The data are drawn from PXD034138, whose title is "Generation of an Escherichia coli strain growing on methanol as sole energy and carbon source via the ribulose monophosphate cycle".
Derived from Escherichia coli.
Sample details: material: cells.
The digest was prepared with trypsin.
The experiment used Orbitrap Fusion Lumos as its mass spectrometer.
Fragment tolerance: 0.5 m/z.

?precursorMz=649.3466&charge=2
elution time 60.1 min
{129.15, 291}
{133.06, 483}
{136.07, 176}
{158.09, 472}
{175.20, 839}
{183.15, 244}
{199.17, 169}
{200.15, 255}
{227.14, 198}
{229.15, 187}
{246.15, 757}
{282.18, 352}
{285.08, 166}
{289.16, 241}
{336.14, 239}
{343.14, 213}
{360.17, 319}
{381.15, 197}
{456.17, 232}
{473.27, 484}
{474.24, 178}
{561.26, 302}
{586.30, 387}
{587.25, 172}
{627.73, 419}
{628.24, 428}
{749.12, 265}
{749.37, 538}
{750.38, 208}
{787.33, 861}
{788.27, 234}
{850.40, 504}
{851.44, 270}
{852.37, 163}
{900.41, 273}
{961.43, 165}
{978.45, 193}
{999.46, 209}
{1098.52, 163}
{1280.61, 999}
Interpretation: [Carbamyl]-RVVLPEGEEAR (0.90)
Mods: carbamylation on the N-terminus
Theoretical neutral mass: 1296.6786 Da
Error: +0.0 ppm
Explained intensity: 38%
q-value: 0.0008
Protein match: NADP-dependent malic enzyme (maeB, P76558)
Location: 444-454
Measured neutral mass: 1296.679 Da
Order not shown by the fragments: P5-E6, G7-E9
Fragment ions:
y1	175.20
y2	246.15
y5	561.26
y7	787.33
y8	900.41
y9	999.46
y10	1098.52
b1	200.15
y1-NH3	158.09
y2-NH3	229.15
b2-NH3	282.18
b3-NH3	381.15
y7 13C	788.27